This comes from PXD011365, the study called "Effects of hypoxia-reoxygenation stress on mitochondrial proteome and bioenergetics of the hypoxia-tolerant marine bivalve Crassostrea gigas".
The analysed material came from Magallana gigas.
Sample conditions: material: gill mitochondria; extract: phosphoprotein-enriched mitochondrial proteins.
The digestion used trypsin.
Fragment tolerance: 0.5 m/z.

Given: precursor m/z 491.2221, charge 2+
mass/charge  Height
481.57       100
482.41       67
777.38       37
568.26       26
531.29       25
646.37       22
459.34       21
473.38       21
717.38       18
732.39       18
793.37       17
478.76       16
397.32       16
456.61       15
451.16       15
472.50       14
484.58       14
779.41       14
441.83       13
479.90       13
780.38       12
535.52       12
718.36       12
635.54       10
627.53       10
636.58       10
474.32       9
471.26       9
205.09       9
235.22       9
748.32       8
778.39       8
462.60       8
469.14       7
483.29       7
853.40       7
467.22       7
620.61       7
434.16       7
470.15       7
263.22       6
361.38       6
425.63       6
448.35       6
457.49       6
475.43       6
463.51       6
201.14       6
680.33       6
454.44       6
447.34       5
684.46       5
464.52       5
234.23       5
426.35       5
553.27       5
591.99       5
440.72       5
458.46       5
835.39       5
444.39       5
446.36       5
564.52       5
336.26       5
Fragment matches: 234.23: y2 +SK, 531.29: y5 +PSL, 646.37: y6 +D, 793.37: y7 +M(+15.99), 397.32: y7++, 336.26: b3 +GMM(+15.99), 451.16: b4 +D, 748.32: b7 +PSL, 835.39: b8 +S
Best match: GMM(+15.99)DPSLSK
Confidence in the match: 0.50
Could also be: GM(+15.99)MDPSLSK, probability 0.45
Protein match: Carnitine O-acetyltransferase (CGI_10023064, K1Q257)
Position in protein: 464-472